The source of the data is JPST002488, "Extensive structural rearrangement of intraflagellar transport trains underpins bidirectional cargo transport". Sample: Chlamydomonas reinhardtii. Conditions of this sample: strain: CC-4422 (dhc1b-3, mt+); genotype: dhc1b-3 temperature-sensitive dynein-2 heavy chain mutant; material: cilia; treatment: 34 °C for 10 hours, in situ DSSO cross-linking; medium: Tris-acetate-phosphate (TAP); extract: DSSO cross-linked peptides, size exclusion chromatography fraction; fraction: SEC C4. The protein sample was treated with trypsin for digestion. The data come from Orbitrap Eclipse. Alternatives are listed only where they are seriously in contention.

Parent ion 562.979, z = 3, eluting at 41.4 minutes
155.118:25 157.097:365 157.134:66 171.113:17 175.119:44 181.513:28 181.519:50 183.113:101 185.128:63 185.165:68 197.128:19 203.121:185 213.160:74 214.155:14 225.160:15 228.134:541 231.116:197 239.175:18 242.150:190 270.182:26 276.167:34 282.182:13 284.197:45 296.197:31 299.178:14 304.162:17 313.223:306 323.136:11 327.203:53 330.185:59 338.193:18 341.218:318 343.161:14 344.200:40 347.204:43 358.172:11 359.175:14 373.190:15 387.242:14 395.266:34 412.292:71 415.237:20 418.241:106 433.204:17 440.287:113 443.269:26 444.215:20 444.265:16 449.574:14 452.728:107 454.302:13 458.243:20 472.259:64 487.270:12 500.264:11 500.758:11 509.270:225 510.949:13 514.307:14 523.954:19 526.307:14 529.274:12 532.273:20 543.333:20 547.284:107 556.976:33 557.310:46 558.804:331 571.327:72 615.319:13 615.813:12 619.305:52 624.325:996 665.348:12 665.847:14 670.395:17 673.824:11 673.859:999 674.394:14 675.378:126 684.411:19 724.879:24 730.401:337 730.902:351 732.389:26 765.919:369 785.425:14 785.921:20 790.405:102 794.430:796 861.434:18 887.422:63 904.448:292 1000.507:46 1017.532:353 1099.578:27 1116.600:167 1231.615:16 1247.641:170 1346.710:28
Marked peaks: y1 (175.119), y2 (276.167), y3 (347.204), y4 (418.241), y5 (547.284), y6 (675.378), y6^2+ (338.193), y7 (790.405), y8 (904.448), y8^2+ (452.728), y9 (1017.532), y9^2+ (509.270), y10 (1116.600), y10^2+ (558.804), y11 (1247.641), y11^2+ (624.325), y12 (1346.710), y12^2+ (673.859), y13^2+ (730.401), y13^3+ (487.270), y14^2+ (765.919), y14^3+ (510.949), y15^2+ (794.430), b2 (157.097), b3 (228.134), b4 (341.218), b5 (440.287), b6 (571.327), b7 (670.395), y5-H2O (529.274), y8-NH3 (887.422), y8-NH3^2+ (444.215), y9-NH3 (1000.507), y9-H2O^2+ (500.264), y9-NH3^2+ (500.758), y10-NH3 (1099.578), y11-H2O^2+ (615.319), y11-NH3^2+ (615.813), y12-NH3^2+ (665.348), y15-H2O^2+ (785.425), y15-NH3^2+ (785.921), a4 (313.223), a5 (412.292), a6 (543.333), p-H2O^3+ (556.976), int. AL-CO (157.134), int. AL (185.128), int. LV-CO (185.165), int. VM-CO (203.121), int. LV (213.160), int. VM (231.116), int. GAL (242.150), int. ALV (284.197), int. VLN (327.203), int. VMV (330.185), int. LND (343.161), int. LVM (344.200), int. NDK (358.172), int. ALVM (415.237), int. LVMV (443.269), int. MVLN (458.243), p-H2O^3+ isotope (557.310), y12-NH3^2+ isotope (665.847), y13^2+ isotope (730.902)
Top hit: VGALVMVLNDKEAATR
Confidence in the match: firm
PTMs: none
Molecular formula: C72H127N21O23S
Theoretical neutral mass: 1685.9134 Da
Backbone bonds with an ion: 15 of 15
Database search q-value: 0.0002
Source protein: Aspartate aminotransferase (CHLRE_02g097900v5, A8I263)
Position in protein: 284-299
Organism: Chlamydomonas reinhardtii
Observed mass: 1685.915 Da
Order taken from the database: none